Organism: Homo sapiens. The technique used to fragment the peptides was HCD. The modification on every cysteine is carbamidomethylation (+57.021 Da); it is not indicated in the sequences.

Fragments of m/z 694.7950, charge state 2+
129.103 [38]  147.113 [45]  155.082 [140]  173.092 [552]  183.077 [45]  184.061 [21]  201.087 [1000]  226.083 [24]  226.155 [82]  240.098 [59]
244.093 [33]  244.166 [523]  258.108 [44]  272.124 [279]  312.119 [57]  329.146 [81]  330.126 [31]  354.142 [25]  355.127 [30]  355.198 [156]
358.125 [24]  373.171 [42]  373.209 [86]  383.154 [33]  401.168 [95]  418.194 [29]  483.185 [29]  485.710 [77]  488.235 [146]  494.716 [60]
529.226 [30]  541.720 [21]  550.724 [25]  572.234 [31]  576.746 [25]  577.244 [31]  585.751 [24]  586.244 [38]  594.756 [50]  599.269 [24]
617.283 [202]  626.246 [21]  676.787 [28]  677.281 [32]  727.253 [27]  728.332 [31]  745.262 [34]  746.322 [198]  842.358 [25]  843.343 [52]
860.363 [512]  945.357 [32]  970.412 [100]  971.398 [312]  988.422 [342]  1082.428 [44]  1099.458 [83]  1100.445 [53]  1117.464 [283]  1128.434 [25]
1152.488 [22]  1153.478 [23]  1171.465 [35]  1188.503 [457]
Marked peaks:
m/z 147.113: y1 +K
m/z 244.166: y2 +P
m/z 373.209: y3 +E
m/z 488.235: y4 +D
m/z 617.283: y5 +E
m/z 746.322: y6 +E
m/z 860.363: y7 +N
m/z 988.422: y8 +Q
m/z 494.716: y8^2
m/z 1117.464: y9 +E
m/z 1188.503: y10 +A
m/z 594.756: y10^2
m/z 201.087: b2 +AE
m/z 272.124: b3 +A
m/z 401.168: b4 +E
m/z 529.226: b5 +Q
m/z 129.103: y1-H2O
m/z 226.155: y2-H2O
m/z 355.198: y3-H2O
m/z 599.269: y5-H2O
m/z 842.358: y7-H2O
m/z 843.343: y7-NH3
m/z 970.412: y8-H2O
m/z 971.398: y8-NH3
m/z 485.710: y8-H2O^2
m/z 1099.458: y9-H2O
m/z 1100.445: y9-NH3
m/z 550.724: y9-NH3^2
m/z 585.751: y10-H2O^2
m/z 586.244: y10-NH3^2
m/z 183.077: b2-H2O
m/z 383.154: b4-H2O
m/z 626.246: b6-NH3
m/z 173.092: a2
m/z 373.171: a4
m/z 226.083: internal NE-H2O
m/z 240.098: internal EQ-H2O
m/z 244.093: internal NE
m/z 258.108: internal EQ
m/z 329.146: internal AEQ
Top candidate: AEAEQNEEDEPK
P(correct): 99%
Mods: none | Monoisotopic mass: 1387.5739 Da | Protein match: G protein-activated inward rectifier potassium channel 4 (KCNJ5, P48544) | Protein's organism: Homo sapiens | Neutral mass: 1387.575 Da | Order not shown by the fragments: A1-E2